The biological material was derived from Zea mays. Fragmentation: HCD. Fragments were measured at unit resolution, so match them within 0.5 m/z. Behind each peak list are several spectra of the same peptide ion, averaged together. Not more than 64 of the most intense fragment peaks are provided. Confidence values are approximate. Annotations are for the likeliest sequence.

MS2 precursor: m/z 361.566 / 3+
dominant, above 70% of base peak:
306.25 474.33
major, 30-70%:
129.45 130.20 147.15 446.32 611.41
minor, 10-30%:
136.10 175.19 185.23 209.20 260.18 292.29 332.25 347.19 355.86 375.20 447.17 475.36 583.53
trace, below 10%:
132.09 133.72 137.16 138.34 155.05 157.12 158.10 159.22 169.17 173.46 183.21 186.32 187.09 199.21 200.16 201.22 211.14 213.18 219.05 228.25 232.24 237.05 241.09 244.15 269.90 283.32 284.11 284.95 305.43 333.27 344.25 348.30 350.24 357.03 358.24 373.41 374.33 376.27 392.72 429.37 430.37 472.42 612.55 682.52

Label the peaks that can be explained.
147.15 y1; 260.18 y2; 373.41 y3; 472.42 y4; 305.43 y5++; 375.20 b3; 474.33 b4; 611.41 b5; 306.25 b5++; 211.14 b2-NH3; 200.16 a2; 237.05 y4++ or y6+++; 376.27 b3 13C; 475.36 b4 13C; 612.55 b5 13C

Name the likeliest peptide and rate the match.
RAFVHVLLK
How sure: very high

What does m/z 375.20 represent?
The signal at m/z 375.20 is annotated b3: the first 3 residues (RAF), charge 1+.

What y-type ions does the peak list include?
y1, y2, y3, y4 and y5.

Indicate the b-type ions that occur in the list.
b3, b4 and b5.